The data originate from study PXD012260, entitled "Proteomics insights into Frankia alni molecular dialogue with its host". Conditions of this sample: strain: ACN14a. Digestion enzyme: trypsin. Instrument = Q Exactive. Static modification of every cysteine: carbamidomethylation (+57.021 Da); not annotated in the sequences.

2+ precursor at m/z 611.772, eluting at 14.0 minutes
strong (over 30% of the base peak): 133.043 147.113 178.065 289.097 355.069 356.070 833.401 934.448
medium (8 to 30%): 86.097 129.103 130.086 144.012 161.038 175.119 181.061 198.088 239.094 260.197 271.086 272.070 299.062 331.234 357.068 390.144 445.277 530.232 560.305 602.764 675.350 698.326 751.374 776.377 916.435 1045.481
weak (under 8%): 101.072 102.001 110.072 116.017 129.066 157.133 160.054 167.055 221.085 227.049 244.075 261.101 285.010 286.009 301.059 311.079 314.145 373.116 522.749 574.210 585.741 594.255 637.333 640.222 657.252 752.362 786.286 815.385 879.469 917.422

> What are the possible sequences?
CQTGTDDNALK
Chance of being right: 0.99
Runners-up: none

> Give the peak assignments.
86.097 = L/I immonium, 101.072 = Q immonium, 129.103 = y1-H2O+, 130.086 = y1-NH3+, 133.043 = a1+, 147.113 = y1+, 260.197 = y2+, 261.101 = a2+, 271.086 = b2-H2O+, 272.070 = b2-NH3+, 289.097 = b2+, 331.234 = y3+, 373.116 = b3-NH3+, 390.144 = b3+, 445.277 = y4+, 522.749 = y10-H2O++, 560.305 = y5+, 602.764 = prec-H2O++, 776.377 = y7+, 815.385 = y8-H2O+, 833.401 = y8+, 916.435 = y9-H2O+, 917.422 = y9-NH3+, 934.448 = y9+, 1045.481 = y10-NH3+

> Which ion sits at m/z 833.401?
The ion y8+ gives the peak at m/z 833.401; it corresponds to the last 8 residues (GTDDNALK), charge 1+.